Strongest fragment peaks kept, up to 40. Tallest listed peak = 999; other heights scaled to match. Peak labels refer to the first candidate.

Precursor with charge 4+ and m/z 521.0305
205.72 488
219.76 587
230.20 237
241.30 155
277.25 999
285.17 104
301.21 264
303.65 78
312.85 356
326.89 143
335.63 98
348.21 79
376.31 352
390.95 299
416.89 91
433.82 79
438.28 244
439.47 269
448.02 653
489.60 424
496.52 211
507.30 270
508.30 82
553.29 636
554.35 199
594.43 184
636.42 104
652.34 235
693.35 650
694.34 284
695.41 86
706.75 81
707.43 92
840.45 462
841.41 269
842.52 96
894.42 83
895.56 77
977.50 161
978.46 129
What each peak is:
  376.31 y1 +K[TMT6plex]
  507.30 y2 +M
  636.42 y3 +E
  693.35 y4 +G
  840.45 y5 +F
  977.50 y6 +H
  489.60 y6^2+
  594.43 y8^2+ +PL
  301.21 b1 +[TMT6plex]-A
  438.28 b2 +H
  219.76 b2^2+
  553.29 b3 +D
  277.25 b3^2+
  652.34 b4 +V
  326.89 b4^2+
  390.95 b5^2+ +Q
  894.42 b6 +N
  448.02 b6^2+
  496.52 b7^2+ +P
  508.30 y2 isotope
  554.35 b3 isotope
  694.34 y4 isotope
  841.41 y5 isotope
Match: [TMT6plex]-AHDVQNPLHFGEMK[TMT6plex], firm
Elemental formula: C87[13C]8H147N23[15N]2O25S
Error: -0.0 ppm
Backbone bonds with an ion: 13 of 13
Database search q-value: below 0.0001
From protein: Nuclear pore membrane glycoprotein 210 (Nup210, Q9QY81)
Measured neutral mass: 2080.093 Da
Stretches of unproven order: none

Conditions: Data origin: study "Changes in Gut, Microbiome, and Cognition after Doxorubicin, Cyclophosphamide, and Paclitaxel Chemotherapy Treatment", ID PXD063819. Sample origin: Mus musculus. The proteins were cleaved with trypsin. Which instrument? Orbitrap Eclipse. Expect fragment mass errors of up to 0.5 m/z.